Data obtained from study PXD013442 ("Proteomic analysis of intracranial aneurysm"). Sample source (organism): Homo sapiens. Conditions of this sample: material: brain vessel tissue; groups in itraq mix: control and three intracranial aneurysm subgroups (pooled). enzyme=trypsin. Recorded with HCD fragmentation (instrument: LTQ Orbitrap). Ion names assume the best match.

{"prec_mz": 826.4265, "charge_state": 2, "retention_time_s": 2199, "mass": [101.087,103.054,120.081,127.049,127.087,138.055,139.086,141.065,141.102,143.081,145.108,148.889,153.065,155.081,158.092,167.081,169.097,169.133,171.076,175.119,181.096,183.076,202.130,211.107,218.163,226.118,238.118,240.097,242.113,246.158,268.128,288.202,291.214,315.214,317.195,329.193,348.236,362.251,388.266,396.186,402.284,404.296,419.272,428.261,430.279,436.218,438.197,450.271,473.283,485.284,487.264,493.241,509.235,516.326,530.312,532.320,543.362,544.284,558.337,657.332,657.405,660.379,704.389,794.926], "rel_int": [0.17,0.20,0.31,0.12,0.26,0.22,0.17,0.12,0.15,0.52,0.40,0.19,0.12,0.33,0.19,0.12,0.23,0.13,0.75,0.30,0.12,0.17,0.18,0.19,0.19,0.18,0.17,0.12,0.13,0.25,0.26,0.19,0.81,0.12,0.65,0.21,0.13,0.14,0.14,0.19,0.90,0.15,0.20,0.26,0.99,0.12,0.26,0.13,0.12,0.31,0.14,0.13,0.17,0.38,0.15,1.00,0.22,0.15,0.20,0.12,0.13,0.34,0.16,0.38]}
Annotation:
mz,ion
175.12,y1 +R
246.16,b1 +(itraq4)-T
317.20,b2 +A
430.28,b3 +L
543.36,b4 +I
657.41,b5 +N
158.09,y1-NH3
329.19,y3-CH4SO
428.26,y4-CH4SO
218.16,a1
402.28,a3
145.11,intact tag
First choice: (itraq4)-TALINSTGEEVAM(ox)R, probability 0.90
Molecular formula: C65[13C]3H118N19[15N]O25S
Theoretical neutral mass: 1650.8369 Da
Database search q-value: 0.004
Protein: Prelamin-A/C (LMNA, P02545)
Residues: 528-541
Observed mass: 1650.838 Da
Order taken from the database: S6-M13